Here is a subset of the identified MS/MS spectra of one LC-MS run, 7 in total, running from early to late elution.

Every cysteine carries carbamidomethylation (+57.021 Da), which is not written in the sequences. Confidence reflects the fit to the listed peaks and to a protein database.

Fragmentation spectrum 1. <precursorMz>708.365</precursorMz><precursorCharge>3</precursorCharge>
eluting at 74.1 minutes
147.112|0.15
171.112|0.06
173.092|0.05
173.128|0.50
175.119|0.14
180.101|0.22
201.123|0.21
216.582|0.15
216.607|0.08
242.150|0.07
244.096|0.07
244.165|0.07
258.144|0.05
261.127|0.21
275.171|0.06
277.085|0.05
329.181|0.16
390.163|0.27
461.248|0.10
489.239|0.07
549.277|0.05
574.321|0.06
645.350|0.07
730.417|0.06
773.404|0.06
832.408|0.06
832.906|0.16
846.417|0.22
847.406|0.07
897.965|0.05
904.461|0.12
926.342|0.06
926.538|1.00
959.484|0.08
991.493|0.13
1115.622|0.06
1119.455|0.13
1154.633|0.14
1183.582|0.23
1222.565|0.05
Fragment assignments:
  175.12 y1
  846.42 y7
  959.48 y8
  1183.58 y10
  897.97 y15++
  201.12 b2
  329.18 b3
  832.41 y14-H2O++
  832.91 y14-NH3++
  173.13 a2
Candidates:
  SLQIQQEISHLNSQINDR, 0.90
Bond coverage: 6 of 17
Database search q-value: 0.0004
Species: Streptococcus mutans
Observed mass: 2122.073 Da

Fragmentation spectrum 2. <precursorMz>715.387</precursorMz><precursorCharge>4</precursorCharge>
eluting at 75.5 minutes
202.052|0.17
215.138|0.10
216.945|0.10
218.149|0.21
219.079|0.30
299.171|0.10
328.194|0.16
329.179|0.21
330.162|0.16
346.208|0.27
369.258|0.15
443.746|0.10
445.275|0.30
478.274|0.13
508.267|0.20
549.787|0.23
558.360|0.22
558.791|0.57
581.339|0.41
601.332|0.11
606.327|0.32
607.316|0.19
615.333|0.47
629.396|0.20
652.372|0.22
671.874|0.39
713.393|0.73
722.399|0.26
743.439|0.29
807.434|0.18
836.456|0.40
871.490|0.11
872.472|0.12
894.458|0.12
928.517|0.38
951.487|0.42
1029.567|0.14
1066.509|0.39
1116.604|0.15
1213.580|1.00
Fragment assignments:
  218.15 y2
  346.21 y3
  445.28 y4
  558.36 y5
  629.40 y6
  743.44 y7
  871.49 y8
  928.52 y9
  1029.57 y10
  1116.60 y11
  369.26 b3
  581.34 b5
  652.37 b6
  443.75 b8++
  508.27 b9++
  558.79 b10++
  615.33 b11++
  671.87 b12++
  722.40 b13++
  836.46 b15++
  328.19 y3-H2O
  329.18 y3-NH3
  549.79 b10-H2O++
  606.33 b11-H2O++
  713.39 b13-H2O++
  215.14 internal TL
  299.17 internal NAL
  330.16 internal TLD
Candidates:
  RVIPDAPHETLLTLDASTGQNALVQAK, 0.99
Bond coverage: 20 of 26
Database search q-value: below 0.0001
Species: Streptococcus mutans
Observed mass: 2857.519 Da
Further peaks fit a co-eluting peptide: AM[Oxidation]FDGSSIEGFVR, charge 2, m/z 716.33; its peaks: b2 219.08, y4 478.27, y5 607.32, y7 807.43, y9 951.49, y10 1066.51, y11 1213.58

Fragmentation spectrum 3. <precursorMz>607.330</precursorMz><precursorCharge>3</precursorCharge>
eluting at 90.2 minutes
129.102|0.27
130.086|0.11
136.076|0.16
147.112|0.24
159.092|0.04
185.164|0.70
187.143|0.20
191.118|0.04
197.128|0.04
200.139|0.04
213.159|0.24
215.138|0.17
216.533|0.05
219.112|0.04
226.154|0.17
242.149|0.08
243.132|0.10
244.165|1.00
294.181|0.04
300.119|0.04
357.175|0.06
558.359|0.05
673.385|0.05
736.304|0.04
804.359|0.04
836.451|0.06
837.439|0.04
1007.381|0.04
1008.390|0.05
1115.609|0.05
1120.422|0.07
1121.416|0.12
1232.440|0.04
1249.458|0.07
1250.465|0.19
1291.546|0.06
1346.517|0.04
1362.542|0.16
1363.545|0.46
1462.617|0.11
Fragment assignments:
  147.11 y1
  558.36 y5
  673.39 y6
  836.45 y7
  242.15 b2
  129.10 y1-H2O
  130.09 y1-NH3
  136.08 imm. Y
Candidates:
  LQIQGTLTEYDLANIK, 0.90
Bond coverage: 5 of 15
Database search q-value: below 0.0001
Species: Streptococcus mutans
Observed mass: 1818.968 Da

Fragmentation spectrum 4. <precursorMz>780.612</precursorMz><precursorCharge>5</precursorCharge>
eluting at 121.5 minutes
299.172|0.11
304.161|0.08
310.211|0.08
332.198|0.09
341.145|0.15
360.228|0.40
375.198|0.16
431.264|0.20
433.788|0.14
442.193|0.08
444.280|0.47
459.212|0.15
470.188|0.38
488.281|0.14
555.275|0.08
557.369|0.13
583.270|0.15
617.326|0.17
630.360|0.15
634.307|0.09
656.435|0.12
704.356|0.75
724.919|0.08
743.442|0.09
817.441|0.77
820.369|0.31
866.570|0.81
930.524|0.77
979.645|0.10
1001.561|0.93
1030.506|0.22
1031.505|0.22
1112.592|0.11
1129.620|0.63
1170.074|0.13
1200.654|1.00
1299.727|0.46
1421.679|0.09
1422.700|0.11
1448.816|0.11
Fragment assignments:
  444.28 y4
  557.37 y5
  656.44 y6
  866.57 y8
  433.79 y8++
  979.65 y9
  1448.82 y13
  724.92 y13++
  634.31 b4
  820.37 b6
  459.21 b7++
  1030.51 b8
  555.28 b9-H2O++
  1031.51 b17-NH3++
  310.21 internal PLV
  341.15 internal PEN
  470.19 internal PENE
  583.27 internal PENEL
Candidates:
  QRYWGEPIPIIHWEDGTSTALPENELPLVLPVTK, 0.90
Bond coverage: 10 of 33
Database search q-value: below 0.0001
Species: Streptococcus mutans
Observed mass: 3898.024 Da
Further peaks fit a co-eluting peptide: FLVAQALLSELAER, charge 2, m/z 780.44; its peaks: y2 304.16, b3 360.23, y3 375.20, b4 431.26, y4 488.28, y5 617.33, b6 630.36, y6 704.36, b7 743.44, y7 817.44, y8 930.52, y9 1001.56, y10 1129.62, y11 1200.65, y12 1299.73

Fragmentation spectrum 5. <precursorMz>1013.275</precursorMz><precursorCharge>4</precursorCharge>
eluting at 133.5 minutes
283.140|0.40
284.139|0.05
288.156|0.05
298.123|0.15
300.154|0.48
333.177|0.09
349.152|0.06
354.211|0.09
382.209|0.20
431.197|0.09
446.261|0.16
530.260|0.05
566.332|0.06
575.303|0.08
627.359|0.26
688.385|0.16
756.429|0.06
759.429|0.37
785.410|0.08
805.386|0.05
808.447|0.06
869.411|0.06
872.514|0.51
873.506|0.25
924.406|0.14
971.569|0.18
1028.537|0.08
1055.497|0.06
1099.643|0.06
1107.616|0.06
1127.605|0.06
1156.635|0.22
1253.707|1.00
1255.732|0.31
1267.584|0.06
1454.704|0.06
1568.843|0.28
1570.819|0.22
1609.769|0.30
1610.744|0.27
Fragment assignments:
  333.18 y3
  446.26 y4
  575.30 y5
  688.39 y6
  759.43 y7
  872.51 y8
  971.57 y9
  1099.64 y10
  1156.64 y11
  1253.71 y12
  627.36 y12++
  1568.84 y15
  288.16 b3
  1055.50 b10
  1454.70 b14
  924.41 b9-H2O
  1267.58 b12-NH3
  283.14 internal PGQ
  300.15 internal ELG
  382.21 internal PGQV
  566.33 internal PGQVIA
Candidates:
  SVTSGESFFITQAVSNASDGKLALAPSMPGQVIALELGEK, 0.90
Bond coverage: 14 of 39
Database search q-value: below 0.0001
Species: Streptococcus mutans
Observed mass: 4049.071 Da

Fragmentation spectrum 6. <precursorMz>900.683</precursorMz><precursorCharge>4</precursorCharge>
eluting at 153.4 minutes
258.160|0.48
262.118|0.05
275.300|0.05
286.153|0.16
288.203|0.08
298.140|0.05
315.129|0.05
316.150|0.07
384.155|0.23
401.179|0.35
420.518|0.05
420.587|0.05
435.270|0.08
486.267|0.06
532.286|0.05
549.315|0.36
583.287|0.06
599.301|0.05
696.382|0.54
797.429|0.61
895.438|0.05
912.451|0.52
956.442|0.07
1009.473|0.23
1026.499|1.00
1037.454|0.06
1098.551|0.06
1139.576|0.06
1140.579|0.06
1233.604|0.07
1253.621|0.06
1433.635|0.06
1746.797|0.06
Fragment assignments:
  288.20 y2
  435.27 y3
  549.32 y4
  696.38 y5
  797.43 y6
  912.45 y7
  1026.50 y8
  1139.58 y9
  1253.62 y10
  286.15 b2
  401.18 b3
  1009.47 b17++
  532.29 y4-NH3
  895.44 y7-NH3
  583.29 b5-H2O
  258.16 a2
  262.12 internal FN
  298.14 internal DLS-H2O
  315.13 internal AEN
  316.15 internal DLS
  1140.58 y9 13C
Candidates:
  WVDLSLNSFSDIENHIFEAENLNDTFNFIR, 0.90
Bond coverage: 12 of 29
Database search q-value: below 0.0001
Species: Streptococcus mutans
Observed mass: 3598.703 Da

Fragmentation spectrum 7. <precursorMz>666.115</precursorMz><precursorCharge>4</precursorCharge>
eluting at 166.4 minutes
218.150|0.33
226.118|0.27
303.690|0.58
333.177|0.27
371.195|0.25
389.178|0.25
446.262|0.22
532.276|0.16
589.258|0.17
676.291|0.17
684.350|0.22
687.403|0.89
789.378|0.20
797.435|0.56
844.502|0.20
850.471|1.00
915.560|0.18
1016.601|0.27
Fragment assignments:
  218.15 y2
  333.18 y3
  446.26 y4
  687.40 y7
  850.47 y8
  684.35 b6
  797.44 b7
  226.12 internal PQ
  371.20 internal LEQ
  589.26 internal PQYAE
  676.29 internal PQYAES
Candidates:
  EAILEQLLPQYAESLIYGAIIDAK, 0.90
Bond coverage: 7 of 23
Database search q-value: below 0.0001
Species: Streptococcus mutans
Observed mass: 2660.431 Da

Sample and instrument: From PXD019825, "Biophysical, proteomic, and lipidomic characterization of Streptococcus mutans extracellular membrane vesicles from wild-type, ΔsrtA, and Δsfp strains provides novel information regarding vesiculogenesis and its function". The sample derives from Streptococcus mutans serotype C. Conditions of this sample: material: cytoplasmic membrane; medium: Terleckyj defined medium; genotype: srtA deletion. Proteins were cut into peptides with trypsin. Tandem mass spectra were obtained on Q Exactive HF.